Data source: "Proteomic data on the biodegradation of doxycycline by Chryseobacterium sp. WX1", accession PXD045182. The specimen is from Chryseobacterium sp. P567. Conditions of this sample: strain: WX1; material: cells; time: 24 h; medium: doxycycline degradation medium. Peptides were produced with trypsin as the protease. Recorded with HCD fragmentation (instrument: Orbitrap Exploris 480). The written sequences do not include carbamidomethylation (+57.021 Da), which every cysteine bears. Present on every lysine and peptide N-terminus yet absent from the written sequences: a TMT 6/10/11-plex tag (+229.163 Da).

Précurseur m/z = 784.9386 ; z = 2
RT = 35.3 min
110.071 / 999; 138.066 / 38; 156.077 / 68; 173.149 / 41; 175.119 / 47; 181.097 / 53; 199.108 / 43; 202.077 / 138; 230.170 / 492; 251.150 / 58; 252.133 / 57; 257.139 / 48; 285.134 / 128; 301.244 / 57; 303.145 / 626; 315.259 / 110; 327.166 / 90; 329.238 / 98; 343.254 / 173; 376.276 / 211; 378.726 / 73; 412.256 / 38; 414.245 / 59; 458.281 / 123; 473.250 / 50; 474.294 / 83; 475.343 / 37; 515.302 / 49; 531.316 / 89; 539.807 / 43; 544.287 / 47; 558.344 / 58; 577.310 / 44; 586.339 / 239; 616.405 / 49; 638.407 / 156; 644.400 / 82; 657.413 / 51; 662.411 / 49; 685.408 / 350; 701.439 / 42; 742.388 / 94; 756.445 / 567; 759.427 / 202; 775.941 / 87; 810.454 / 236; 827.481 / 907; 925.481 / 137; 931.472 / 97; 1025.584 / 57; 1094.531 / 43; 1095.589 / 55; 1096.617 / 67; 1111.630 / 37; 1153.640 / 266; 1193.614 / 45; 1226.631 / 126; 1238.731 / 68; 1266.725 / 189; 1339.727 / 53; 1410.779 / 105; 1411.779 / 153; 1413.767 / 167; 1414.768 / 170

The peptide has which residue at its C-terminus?
F (phenylalanine).

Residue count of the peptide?
14 residues long.

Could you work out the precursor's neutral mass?
M = (m/z − 1.00728) × 2 = 1567.863 Da.

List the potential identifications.
1. VEGAVAAPTAGLHF (secure, 99%)

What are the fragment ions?
110.071 -> imm(H) | 181.097 -> int. PT-H2O | 199.108 -> int. PT | 230.170 -> intact tag | 251.150 -> int. LH | 285.134 -> y2-H2O | 301.244 -> a1 | 303.145 -> y2 | 327.166 -> int. PTAG | 329.238 -> b1 | 458.281 -> b2 | 473.250 -> y4 | 515.302 -> b3 | 544.287 -> y5 | 558.344 -> a4 | 577.310 -> int. PTAGLH | 586.339 -> b4 | 657.413 -> a5 | 685.408 -> b5 | 742.388 -> y7 | 756.445 -> b6 | 827.481 -> b7 | 1025.584 -> b9 | 1096.617 -> b10 | 1153.640 -> b11 | 1238.731 -> a12 | 1266.725 -> b12

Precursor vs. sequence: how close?
The m/z calculates to 784.9353, so the error is +4.1 ppm.

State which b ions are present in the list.
b1, b2, b3, b4, b5, b6, b7, b9, b10, b11 and b12.